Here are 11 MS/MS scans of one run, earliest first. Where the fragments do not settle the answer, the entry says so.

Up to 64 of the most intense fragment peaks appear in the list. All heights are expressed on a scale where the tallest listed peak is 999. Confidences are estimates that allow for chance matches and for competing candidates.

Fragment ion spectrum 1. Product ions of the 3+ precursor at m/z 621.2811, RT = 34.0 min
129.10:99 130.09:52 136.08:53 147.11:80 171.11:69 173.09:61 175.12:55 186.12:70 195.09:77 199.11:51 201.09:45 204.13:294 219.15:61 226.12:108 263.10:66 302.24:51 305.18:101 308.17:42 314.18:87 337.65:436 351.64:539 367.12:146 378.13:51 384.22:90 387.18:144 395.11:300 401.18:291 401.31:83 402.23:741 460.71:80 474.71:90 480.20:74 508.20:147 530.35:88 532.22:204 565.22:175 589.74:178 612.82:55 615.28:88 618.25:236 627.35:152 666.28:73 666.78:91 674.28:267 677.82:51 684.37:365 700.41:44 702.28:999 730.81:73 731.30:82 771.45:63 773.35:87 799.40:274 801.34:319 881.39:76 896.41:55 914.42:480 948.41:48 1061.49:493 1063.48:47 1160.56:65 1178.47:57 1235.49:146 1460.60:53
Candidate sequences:
  C[+39.9949]GGHLGHVFDDGPQPTGK (confidence 70%)
Matched peaks: 129.10 -> y(1)-H2O; 130.09 -> y(1)-NH3; 147.11 -> y(1); 171.11 -> internal-LG; 186.12 -> y(2)-H2O; 195.09 -> internal-GH; 199.11 -> internal-PT; 204.13 -> y(2); 226.12 -> internal-PQ; 263.10 -> internal-FD; 305.18 -> y(3); 308.17 -> internal-GHL; 314.18 -> y(6)++; 351.64 -> b(7)++; 367.12 -> a(4); 378.13 -> internal-FDD; 384.22 -> y(4)-H2O; 395.11 -> b(4); 401.18 -> b(8)++; 402.23 -> y(4); 474.71 -> b(9)++; 480.20 -> a(5); 508.20 -> b(5); 532.22 -> b(10)++; 565.22 -> b(6); 589.74 -> b(11)++; 615.28 -> p-H2O+++; 618.25 -> b(12)++; 627.35 -> y(6); 666.78 -> b(13)++; 674.28 -> a(7); 677.82 -> y(13)++; 684.37 -> y(7); 702.28 -> b(7); 730.81 -> b(14)++; 731.30 -> b(14)++ isotope; 773.35 -> a(8); 799.40 -> y(8); 801.34 -> b(8); 896.41 -> y(9)-H2O; 914.42 -> y(9); 948.41 -> b(9); 1061.49 -> y(10); 1160.56 -> y(11); 1178.47 -> b(11); 1235.49 -> b(12); 1460.60 -> b(14)

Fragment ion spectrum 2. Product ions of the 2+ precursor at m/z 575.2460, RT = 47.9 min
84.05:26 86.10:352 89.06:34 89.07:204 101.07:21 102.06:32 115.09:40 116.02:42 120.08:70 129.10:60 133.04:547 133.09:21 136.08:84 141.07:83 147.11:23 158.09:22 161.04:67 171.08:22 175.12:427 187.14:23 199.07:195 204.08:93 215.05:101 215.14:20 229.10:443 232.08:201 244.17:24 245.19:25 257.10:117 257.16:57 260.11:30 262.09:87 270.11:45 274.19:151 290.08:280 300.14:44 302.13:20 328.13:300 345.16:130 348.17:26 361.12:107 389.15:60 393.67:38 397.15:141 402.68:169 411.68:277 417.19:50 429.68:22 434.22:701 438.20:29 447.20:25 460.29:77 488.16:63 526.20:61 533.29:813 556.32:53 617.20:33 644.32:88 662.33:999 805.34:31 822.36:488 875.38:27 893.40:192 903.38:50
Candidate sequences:
  C[+39.9949]IAC[+57.0215]EVC[+57.0215]VR (confidence 75%)
Matched peaks: 84.05 -> immonium E-H2O; 86.10 -> immonium L/I; 102.06 -> immonium E; 116.02 -> a(1); 133.04 -> immonium C(cam); 158.09 -> y(1)-NH3; 175.12 -> y(1); 204.08 -> internal-AC[+57.0215]-CO; 229.10 -> a(2); 232.08 -> internal-AC[+57.0215]; 257.10 -> b(2); 257.16 -> y(2)-NH3; 260.11 -> internal-VC[+57.0215]; 262.09 -> internal-C[+57.0215]E-CO; 274.19 -> y(2); 290.08 -> internal-C[+57.0215]E; 300.14 -> a(3); 328.13 -> b(3); 345.16 -> internal-IAC[+57.0215]; 361.12 -> internal-AC[+57.0215]E; 389.15 -> internal-C[+57.0215]EV; 402.68 -> y(6)-H2O++; 411.68 -> y(6)++; 417.19 -> y(3)-NH3; 434.22 -> y(3); 438.20 -> y(7)-H2O++; 447.20 -> y(7)++; 488.16 -> b(4); 533.29 -> y(4); 617.20 -> b(5); 644.32 -> y(5)-H2O; 662.33 -> y(5); 805.34 -> y(6)-NH3; 822.36 -> y(6); 875.38 -> y(7)-H2O; 893.40 -> y(7)

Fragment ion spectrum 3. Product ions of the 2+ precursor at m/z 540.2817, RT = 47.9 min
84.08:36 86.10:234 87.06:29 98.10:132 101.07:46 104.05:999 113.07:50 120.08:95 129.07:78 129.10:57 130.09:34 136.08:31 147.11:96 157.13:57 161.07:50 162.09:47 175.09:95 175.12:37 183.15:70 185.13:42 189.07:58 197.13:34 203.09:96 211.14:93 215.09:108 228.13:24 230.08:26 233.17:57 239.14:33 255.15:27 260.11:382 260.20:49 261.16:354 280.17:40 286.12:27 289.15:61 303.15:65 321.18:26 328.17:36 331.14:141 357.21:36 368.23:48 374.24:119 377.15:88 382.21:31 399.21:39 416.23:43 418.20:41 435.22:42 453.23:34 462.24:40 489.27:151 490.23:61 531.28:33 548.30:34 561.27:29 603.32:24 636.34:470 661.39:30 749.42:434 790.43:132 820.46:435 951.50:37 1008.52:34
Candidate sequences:
  AGMALFN[+0.9840]NLK (confidence 98%)
Monoisotopic mass: 1078.5481 Da
Matched peaks: 84.08 -> immonium K-NH3; 86.10 -> immonium L/I; 87.06 -> immonium N; 101.07 -> a(2); 104.05 -> immonium M; 120.08 -> immonium F; 129.07 -> b(2); 129.10 -> y(1)-H2O; 130.09 -> y(1)-NH3; 147.11 -> y(1); 157.13 -> internal-AL-CO; 161.07 -> internal-GM-CO; 175.09 -> internal-MA-CO; 185.13 -> internal-AL; 189.07 -> internal-GM; 203.09 -> internal-MA; 228.13 -> internal-NL; 230.08 -> internal-N[+0.9840]N; 233.17 -> internal-LF-CO; 260.11 -> b(3); 260.20 -> y(2); 261.16 -> internal-LF; 303.15 -> a(4); 331.14 -> b(4); 357.21 -> y(3)-NH3; 374.24 -> y(3); 377.15 -> internal-FN[+0.9840]N; 489.27 -> y(4); 490.23 -> internal-LFN[+0.9840]N; 531.28 -> p-H2O++; 636.34 -> y(5); 749.42 -> y(6); 820.46 -> y(7); 951.50 -> y(8); 1008.52 -> y(9)

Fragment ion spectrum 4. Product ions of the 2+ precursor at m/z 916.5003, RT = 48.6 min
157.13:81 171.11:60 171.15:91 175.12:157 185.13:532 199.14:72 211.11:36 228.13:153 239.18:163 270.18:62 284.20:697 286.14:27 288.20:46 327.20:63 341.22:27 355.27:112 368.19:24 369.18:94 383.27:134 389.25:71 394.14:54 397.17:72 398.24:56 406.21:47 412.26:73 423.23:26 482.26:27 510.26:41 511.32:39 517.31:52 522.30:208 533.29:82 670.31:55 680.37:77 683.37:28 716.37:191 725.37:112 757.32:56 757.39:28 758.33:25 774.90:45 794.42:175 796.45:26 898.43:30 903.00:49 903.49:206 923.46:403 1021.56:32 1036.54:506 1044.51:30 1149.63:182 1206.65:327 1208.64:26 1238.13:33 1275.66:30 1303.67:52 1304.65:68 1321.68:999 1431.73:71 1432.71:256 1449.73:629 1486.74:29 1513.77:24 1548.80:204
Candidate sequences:
  IAVVQN[+0.9840]GIIENYQTLR (confidence 99%)
Monoisotopic mass: 1830.9840 Da
Matched peaks: 157.13 -> a(2); 171.11 -> internal-AV; 171.15 -> internal-VV-CO; 175.12 -> y(1); 185.13 -> b(2); 199.14 -> internal-VV; 228.13 -> internal-VQ; 270.18 -> internal-AVV; 284.20 -> b(3); 286.14 -> internal-N[+0.9840]GI; 288.20 -> y(2); 327.20 -> internal-VVQ; 355.27 -> a(4); 383.27 -> b(4); 389.25 -> y(3); 398.24 -> internal-AVVQ; 510.26 -> y(8)-NH3++; 511.32 -> b(5); 517.31 -> y(4); 680.37 -> y(5); 683.37 -> b(7); 716.37 -> y(12)-H2O++; 725.37 -> y(12)++; 774.90 -> y(13)++; 794.42 -> y(6); 796.45 -> b(8); 923.46 -> y(7); 1021.56 -> b(10)-NH3; 1036.54 -> y(8); 1149.63 -> y(9); 1206.65 -> y(10); 1303.67 -> y(11)-H2O; 1304.65 -> y(11)-NH3; 1321.68 -> y(11); 1431.73 -> y(12)-H2O; 1432.71 -> y(12)-NH3; 1449.73 -> y(12); 1548.80 -> y(13)

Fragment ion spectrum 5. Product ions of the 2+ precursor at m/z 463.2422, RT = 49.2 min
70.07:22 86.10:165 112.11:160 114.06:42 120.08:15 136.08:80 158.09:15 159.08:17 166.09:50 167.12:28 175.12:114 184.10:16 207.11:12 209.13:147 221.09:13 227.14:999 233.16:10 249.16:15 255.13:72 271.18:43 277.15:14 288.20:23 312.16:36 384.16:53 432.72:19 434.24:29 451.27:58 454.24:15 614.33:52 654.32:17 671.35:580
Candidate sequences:
  [+26.0157]-DIGYYLR (confidence 85%)
Monoisotopic mass: 924.4705 Da
Matched peaks: 86.10 -> immonium L/I; 114.06 -> a(1); 136.08 -> immonium Y; 158.09 -> y(1)-NH3; 175.12 -> y(1); 221.09 -> internal-GY; 227.14 -> a(2); 249.16 -> internal-YL-CO; 255.13 -> b(2); 271.18 -> y(2)-NH3; 277.15 -> internal-YL; 288.20 -> y(2); 312.16 -> b(3); 384.16 -> internal-GYY; 434.24 -> y(3)-NH3; 451.27 -> y(3); 454.24 -> p-H2O++; 614.33 -> y(4); 654.32 -> y(5)-NH3; 671.35 -> y(5)

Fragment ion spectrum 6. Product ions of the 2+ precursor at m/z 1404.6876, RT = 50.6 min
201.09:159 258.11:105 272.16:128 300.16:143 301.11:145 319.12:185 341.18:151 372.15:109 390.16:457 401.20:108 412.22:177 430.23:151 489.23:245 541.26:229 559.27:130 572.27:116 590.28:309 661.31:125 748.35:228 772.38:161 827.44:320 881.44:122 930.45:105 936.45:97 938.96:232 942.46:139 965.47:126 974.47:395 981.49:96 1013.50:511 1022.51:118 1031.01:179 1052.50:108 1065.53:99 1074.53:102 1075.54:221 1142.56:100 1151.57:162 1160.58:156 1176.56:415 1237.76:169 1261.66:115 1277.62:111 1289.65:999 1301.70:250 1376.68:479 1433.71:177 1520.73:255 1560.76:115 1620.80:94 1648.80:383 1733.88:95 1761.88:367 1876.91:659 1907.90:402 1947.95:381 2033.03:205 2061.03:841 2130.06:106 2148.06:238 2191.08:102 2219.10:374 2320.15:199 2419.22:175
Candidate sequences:
  VVSQADARGEYLSGSQLDALSATVAEGN (confidence 99%)
Monoisotopic mass: 2807.3573 Da
Matched peaks: 201.09 -> internal-AE; 258.11 -> internal-ADA; 272.16 -> internal-ALS; 300.16 -> internal-LDA; 301.11 -> y(3)-H2O; 319.12 -> y(3); 372.15 -> y(4)-H2O; 390.16 -> y(4); 401.20 -> internal-TVAE; 489.23 -> y(5); 572.27 -> y(6)-H2O; 590.28 -> y(6); 661.31 -> y(7); 748.35 -> y(8); 827.44 -> b(8); 881.44 -> b(17)++; 930.45 -> b(18)-NH3++; 938.96 -> b(18)++; 965.47 -> b(19)-H2O++; 974.47 -> b(19)++; 1013.50 -> b(10); 1022.51 -> b(20)-NH3++; 1031.01 -> b(20)++; 1065.53 -> b(21)-H2O++; 1074.53 -> b(21)++; 1142.56 -> y(12)-H2O; 1151.57 -> b(23)-H2O++; 1160.58 -> y(12); 1176.56 -> b(11); 1261.66 -> a(12); 1289.65 -> b(12); 1376.68 -> b(13); 1433.71 -> b(14); 1520.73 -> b(15); 1620.80 -> a(16); 1648.80 -> b(16); 1733.88 -> a(17); 1761.88 -> b(17); 1876.91 -> b(18); 1907.90 -> y(19)-NH3; 1947.95 -> b(19); 2033.03 -> a(20); 2061.03 -> b(20); 2130.06 -> b(21)-H2O; 2148.06 -> b(21); 2191.08 -> y(22)-H2O; 2219.10 -> b(22); 2320.15 -> b(23); 2419.22 -> b(24)

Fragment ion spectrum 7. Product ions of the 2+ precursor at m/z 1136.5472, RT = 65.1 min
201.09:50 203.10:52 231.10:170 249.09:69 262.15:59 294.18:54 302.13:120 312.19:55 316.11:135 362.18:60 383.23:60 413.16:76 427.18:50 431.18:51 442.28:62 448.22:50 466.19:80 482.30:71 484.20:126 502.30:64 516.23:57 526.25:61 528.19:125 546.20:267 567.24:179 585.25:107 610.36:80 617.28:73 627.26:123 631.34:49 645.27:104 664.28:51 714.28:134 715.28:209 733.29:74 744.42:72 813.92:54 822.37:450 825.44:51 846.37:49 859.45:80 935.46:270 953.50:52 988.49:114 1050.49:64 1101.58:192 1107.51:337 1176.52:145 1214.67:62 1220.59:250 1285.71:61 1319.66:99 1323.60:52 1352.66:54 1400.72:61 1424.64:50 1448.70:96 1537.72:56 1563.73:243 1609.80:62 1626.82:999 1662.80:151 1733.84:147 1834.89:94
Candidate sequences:
  TEAEDVPEDAIIEDLENLQK selected as M+1 (confidence 99%)
Monoisotopic mass: 2270.0802 Da
Matched peaks: 203.10 -> a(2); 231.10 -> b(2); 302.13 -> b(3); 316.11 -> internal-AED; 413.16 -> b(4)-H2O; 431.18 -> b(4); 502.30 -> y(4); 526.25 -> internal-PEDAI; 528.19 -> b(5)-H2O; 546.20 -> b(5); 617.28 -> a(6); 627.26 -> b(6)-H2O; 631.34 -> y(5); 645.27 -> b(6); 744.42 -> y(6); 813.92 -> y(14)++; 859.45 -> y(7); 988.49 -> y(8); 1101.58 -> y(9); 1214.67 -> y(10); 1285.71 -> y(11); 1400.72 -> y(12); 1609.80 -> y(14)-NH3; 1626.82 -> y(14)

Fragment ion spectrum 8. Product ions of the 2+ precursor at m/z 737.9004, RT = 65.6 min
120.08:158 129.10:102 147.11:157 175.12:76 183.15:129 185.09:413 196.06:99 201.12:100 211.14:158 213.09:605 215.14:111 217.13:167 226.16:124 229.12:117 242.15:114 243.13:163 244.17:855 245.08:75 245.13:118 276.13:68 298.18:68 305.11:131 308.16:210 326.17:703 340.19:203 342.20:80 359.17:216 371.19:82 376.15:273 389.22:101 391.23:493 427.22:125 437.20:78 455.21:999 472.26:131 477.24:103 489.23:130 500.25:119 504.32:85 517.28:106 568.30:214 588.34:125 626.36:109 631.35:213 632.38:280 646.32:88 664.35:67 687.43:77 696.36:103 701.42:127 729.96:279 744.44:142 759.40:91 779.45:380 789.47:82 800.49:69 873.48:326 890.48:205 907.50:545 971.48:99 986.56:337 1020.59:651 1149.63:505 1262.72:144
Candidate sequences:
  DPLEIQFGAIFPK (confidence 99%)
Monoisotopic mass: 1473.7868 Da
Matched peaks: 120.08 -> immonium F; 129.10 -> y(1)-H2O; 147.11 -> y(1); 183.15 -> internal-PL-CO; 185.09 -> a(2); 211.14 -> internal-PL; 213.09 -> b(2); 215.14 -> internal-LE-CO; 217.13 -> internal-FP-CO; 226.16 -> y(2)-H2O; 242.15 -> internal-IQ; 243.13 -> internal-LE; 244.17 -> y(2); 245.13 -> internal-FP; 276.13 -> internal-QF; 298.18 -> a(3); 308.16 -> b(3)-H2O; 326.17 -> b(3); 340.19 -> internal-PLE; 371.19 -> internal-EIQ; 389.22 -> internal-IQF; 391.23 -> y(3); 427.22 -> a(4); 437.20 -> b(4)-H2O; 455.21 -> b(4); 504.32 -> y(4); 568.30 -> b(5); 632.38 -> y(6); 696.36 -> b(6); 779.45 -> y(7); 890.48 -> y(8)-NH3; 907.50 -> y(8); 971.48 -> b(9); 1020.59 -> y(9); 1149.63 -> y(10); 1262.72 -> y(11)

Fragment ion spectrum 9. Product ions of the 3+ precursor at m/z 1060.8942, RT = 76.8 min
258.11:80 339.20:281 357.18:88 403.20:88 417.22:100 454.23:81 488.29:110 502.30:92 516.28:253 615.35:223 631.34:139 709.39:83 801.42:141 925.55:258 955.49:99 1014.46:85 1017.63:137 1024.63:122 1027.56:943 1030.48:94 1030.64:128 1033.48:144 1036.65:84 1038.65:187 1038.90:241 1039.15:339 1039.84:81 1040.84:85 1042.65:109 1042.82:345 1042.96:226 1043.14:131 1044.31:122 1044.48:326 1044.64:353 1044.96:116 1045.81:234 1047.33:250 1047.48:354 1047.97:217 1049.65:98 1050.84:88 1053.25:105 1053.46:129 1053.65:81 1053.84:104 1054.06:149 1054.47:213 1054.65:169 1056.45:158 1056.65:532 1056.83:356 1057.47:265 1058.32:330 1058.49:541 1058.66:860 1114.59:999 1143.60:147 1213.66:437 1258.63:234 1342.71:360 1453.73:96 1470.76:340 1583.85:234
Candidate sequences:
  VVM[+15.9949]GLVGETAGLDPLQIQEVSPWIEDVLR selected as M+1 (confidence 99%)
Monoisotopic mass: 3178.6584 Da
Matched peaks: 339.20 -> b(4)-CH4SO; 357.18 -> internal-QEV; 403.20 -> b(4); 417.22 -> internal-VM[+15.9949]GL; 454.23 -> internal-DPLQ; 488.29 -> a(5); 502.30 -> y(4); 516.28 -> b(5); 615.35 -> b(6); 631.34 -> y(5); 709.39 -> internal-PLQIQE; 801.42 -> b(8); 955.49 -> b(10)-H2O; 1027.56 -> y(8); 1114.59 -> y(9); 1143.60 -> b(12); 1213.66 -> y(10); 1258.63 -> b(13); 1342.71 -> y(11); 1453.73 -> y(12)-NH3; 1470.76 -> y(12); 1583.85 -> y(13)

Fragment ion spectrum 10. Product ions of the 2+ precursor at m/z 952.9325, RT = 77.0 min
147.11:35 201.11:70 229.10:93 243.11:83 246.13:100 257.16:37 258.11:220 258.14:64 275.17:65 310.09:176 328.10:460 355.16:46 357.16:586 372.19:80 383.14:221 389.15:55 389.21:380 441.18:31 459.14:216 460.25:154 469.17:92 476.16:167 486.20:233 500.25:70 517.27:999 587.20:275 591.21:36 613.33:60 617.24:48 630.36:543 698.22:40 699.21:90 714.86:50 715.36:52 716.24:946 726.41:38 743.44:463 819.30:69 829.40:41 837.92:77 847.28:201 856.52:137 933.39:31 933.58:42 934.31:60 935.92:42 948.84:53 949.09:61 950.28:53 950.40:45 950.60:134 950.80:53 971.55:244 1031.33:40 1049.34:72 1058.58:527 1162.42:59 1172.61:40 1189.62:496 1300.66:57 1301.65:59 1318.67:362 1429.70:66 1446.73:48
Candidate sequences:
  C[+39.9949]SPMQEMSDILLGANQK (confidence 75%)
Matched peaks: 147.11 -> y(1); 201.11 -> internal-PM-CO; 229.10 -> internal-PM; 243.11 -> internal-NQ; 257.16 -> y(2)-H2O; 258.11 -> internal-QE; 258.14 -> y(2)-NH3; 275.17 -> y(2); 310.09 -> b(3)-H2O; 328.10 -> b(3); 357.16 -> internal-PMQ; 372.19 -> y(3)-NH3; 389.15 -> internal-MQE; 389.21 -> y(3); 459.14 -> b(4); 460.25 -> y(4); 486.20 -> internal-PMQE; 500.25 -> y(5)-NH3; 517.27 -> y(5); 587.20 -> b(5); 613.33 -> y(6)-NH3; 617.24 -> internal-PMQEM; 630.36 -> y(6); 698.22 -> b(6)-H2O; 699.21 -> b(6)-NH3; 714.86 -> y(13)-H2O++; 715.36 -> y(13)-H2O++ isotope; 716.24 -> b(6); 726.41 -> y(7)-NH3; 743.44 -> y(7); 829.40 -> y(15)-NH3++; 837.92 -> y(15)++; 847.28 -> b(7); 856.52 -> y(8); 934.31 -> b(8); 971.55 -> y(9); 1031.33 -> b(9)-H2O; 1049.34 -> b(9); 1058.58 -> y(10); 1162.42 -> b(10); 1172.61 -> y(11)-NH3; 1189.62 -> y(11); 1300.66 -> y(12)-H2O; 1301.65 -> y(12)-H2O isotope; 1318.67 -> y(12); 1429.70 -> y(13)-NH3; 1446.73 -> y(13)

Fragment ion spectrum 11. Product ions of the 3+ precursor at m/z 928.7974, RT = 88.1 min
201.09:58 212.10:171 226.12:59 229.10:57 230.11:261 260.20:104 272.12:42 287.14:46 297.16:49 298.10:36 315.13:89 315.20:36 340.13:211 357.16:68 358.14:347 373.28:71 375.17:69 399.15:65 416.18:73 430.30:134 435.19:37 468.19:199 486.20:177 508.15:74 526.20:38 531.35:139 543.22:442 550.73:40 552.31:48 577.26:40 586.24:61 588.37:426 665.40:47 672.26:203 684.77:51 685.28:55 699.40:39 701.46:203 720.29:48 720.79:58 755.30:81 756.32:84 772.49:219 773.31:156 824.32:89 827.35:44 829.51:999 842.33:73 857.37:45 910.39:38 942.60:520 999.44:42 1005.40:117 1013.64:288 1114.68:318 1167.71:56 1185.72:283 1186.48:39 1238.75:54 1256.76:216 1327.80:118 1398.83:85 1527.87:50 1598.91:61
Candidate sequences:
  C[+39.9949]LTQGETSYYAEAAAATALGALGTGLLK (confidence 70%)
Matched peaks: 201.09 -> internal-AE; 212.10 -> internal-TQ-H2O; 229.10 -> a(2); 230.11 -> internal-TQ; 260.20 -> y(2); 272.12 -> internal-AEA; 287.14 -> internal-TQG; 315.13 -> internal-QGE; 340.13 -> b(3)-H2O; 358.14 -> b(3); 373.28 -> y(3); 416.18 -> internal-TQGE; 430.30 -> y(4); 435.19 -> internal-YAEA; 468.19 -> b(4)-H2O; 486.20 -> b(4); 526.20 -> b(5)-NH3; 531.35 -> y(5); 543.22 -> b(5); 588.37 -> y(6); 672.26 -> b(6); 701.46 -> y(7); 755.30 -> b(7)-H2O; 772.49 -> y(8); 773.31 -> b(7); 829.51 -> y(9); 842.33 -> b(8)-H2O; 942.60 -> y(10); 1005.40 -> b(9)-H2O; 1013.64 -> y(11); 1114.68 -> y(12); 1167.71 -> y(13)-H2O; 1185.72 -> y(13); 1186.48 -> b(10); 1238.75 -> y(14)-H2O; 1256.76 -> y(14); 1327.80 -> y(15); 1398.83 -> y(16); 1527.87 -> y(17); 1598.91 -> y(18)

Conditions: Sample: Synechocystis sp. PCC 6803 substr. GT-I. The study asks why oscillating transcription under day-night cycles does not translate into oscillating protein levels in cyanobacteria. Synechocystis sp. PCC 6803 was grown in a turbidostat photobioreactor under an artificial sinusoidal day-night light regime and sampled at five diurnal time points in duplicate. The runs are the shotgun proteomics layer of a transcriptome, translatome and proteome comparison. Experimental condition: strain: PCC 6803 substrain GT-I; material: cells; medium: BG-11; setting: turbidostat photobioreactor, artificial day-night light regime, 7% CO2. Cleavage enzyme: trypsin. The measurements used Q Exactive HF as the mass spectrometer and HCD for fragmentation.